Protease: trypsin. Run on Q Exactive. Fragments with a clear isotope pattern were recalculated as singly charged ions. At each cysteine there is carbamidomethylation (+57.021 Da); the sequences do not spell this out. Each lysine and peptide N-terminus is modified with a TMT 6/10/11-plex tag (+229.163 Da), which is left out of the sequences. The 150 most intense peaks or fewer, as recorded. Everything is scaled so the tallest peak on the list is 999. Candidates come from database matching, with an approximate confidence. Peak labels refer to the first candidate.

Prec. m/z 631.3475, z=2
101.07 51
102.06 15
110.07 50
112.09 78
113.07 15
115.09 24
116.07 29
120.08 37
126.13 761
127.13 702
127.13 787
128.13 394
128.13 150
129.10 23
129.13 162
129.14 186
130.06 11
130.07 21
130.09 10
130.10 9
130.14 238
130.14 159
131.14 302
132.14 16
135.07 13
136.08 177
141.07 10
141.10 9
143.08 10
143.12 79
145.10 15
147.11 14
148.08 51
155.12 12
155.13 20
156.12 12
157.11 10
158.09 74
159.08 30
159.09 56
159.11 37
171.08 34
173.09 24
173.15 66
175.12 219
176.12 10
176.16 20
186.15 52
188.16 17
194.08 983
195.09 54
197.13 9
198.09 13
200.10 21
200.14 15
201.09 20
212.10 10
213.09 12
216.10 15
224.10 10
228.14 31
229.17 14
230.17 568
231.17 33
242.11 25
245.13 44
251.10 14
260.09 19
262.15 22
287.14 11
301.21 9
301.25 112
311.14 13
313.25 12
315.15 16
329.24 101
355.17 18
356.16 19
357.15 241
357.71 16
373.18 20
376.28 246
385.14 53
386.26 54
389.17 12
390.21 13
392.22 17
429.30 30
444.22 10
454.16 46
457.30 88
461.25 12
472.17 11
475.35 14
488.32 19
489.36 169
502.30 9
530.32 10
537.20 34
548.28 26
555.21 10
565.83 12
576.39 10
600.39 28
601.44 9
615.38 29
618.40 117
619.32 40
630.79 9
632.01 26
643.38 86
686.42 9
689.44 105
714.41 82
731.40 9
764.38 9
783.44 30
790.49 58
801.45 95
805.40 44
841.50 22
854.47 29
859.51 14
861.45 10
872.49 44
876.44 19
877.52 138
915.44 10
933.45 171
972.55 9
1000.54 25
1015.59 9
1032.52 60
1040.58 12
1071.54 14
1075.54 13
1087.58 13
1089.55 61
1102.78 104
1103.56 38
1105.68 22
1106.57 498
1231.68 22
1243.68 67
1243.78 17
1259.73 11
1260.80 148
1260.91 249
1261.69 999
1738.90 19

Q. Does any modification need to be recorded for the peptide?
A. No, there is none to report.

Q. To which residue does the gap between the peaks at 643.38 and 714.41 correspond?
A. It works out to 71.03, which fits alanine (A) (residue mass 71.04).

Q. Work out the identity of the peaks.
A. 175.12 = y1 +R | 262.15 = y2 +S | 390.21 = y3 +Q | 461.25 = y4 +A | 548.28 = y5 +S | 619.32 = y6 +A | 805.40 = y7 +W | 876.44 = y8 +A | 933.45 = y9 +G | 329.24 = b1 +V | 386.26 = b2 +G | 457.30 = b3 +A | 643.38 = b4 +W | 714.41 = b5 +A | 801.45 = b6 +S | 872.49 = b7 +A | 1000.54 = b8 +Q | 1087.58 = b9 +S | 157.11 = y1-18 | 158.09 = y1-17 | 245.13 = y2-17 | 373.18 = y3-17 | 444.22 = y4-17 | 915.44 = y9-18 | 783.44 = b6-18 | 854.47 = b7-18 | 301.25 = a1 | 429.30 = a3 | 615.38 = a4 | 686.42 = a5 | 972.55 = a8 | 1261.69 = precursor | 101.07 = imm Q | 112.09 = imm R-17 | 159.09 = imm W | 230.17 = cleaved tag | 126.13 = reporter | 127.13 = reporter | 127.13 = reporter | 128.13 = reporter | 128.13 = reporter | 129.13 = reporter | 129.14 = reporter | 130.14 = reporter | 130.14 = reporter | 131.14 = reporter | 132.14 = reporter+i | 176.12 = y1+i | 231.17 = cleaved tag+i

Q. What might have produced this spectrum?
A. VGAWASAQSR (confidence 0.99)

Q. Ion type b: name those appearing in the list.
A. b1, b2, b3, b4, b5, b6, b7, b8 and b9.

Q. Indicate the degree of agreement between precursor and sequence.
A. Calculated m/z: 631.3462; error: +2.1 ppm.

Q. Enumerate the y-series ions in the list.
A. y1, y2, y3, y4, y5, y6, y7, y8 and y9.